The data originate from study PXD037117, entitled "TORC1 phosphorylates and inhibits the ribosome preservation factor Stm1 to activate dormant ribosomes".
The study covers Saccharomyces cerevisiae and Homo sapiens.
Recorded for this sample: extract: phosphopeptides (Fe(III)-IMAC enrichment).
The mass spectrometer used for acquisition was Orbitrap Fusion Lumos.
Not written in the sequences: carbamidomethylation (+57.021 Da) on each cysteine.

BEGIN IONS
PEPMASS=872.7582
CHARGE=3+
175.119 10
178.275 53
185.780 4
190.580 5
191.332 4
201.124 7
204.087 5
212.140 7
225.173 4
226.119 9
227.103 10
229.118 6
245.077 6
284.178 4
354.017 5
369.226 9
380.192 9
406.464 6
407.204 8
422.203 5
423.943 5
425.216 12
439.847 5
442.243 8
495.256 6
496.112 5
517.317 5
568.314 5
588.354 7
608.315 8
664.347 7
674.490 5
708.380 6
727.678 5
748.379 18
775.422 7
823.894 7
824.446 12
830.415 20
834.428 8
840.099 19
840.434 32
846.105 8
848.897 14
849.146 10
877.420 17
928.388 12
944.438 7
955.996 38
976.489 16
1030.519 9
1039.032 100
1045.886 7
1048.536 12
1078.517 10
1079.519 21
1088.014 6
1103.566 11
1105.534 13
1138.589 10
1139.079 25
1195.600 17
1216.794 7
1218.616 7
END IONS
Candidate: KNAQPS[Phospho]PARAPAELEVECATQLR
Reliability: very high
Competing matches: none close
Modifications: phosphorylation on S6
Elemental formula: C106H179N34O39PS
Explained intensity: 50%
Cleavages seen: 9 of 22
Measured neutral mass: 2615.253 Da
Residues whose order the peaks leave open: K1-Q4, P5-S6, P7-E13, A19-L22
Interpreted peaks: {"175.119": "y1", "588.354": "y5", "748.379": "y6", "877.420": "y7", "976.489": "y8", "1105.534": "y9", "1218.616": "y10", "955.996": "y17 2+", "1088.014": "y19 2+", "442.243": "b4", "1039.032": "y19-H3PO4 2+", "1138.589": "y21-H3PO4 2+", "1195.600": "y22-H3PO4 2+", "226.119": "b2-NH3", "425.216": "b4-NH3", "608.315": "b6-H3PO4", "840.099": "parent-H3PO4 3+", "201.124": "int EV-CO", "229.118": "int EV", "840.434": "parent-H3PO4 3+ M+1", "1139.079": "y21-H3PO4 2+ M+1"}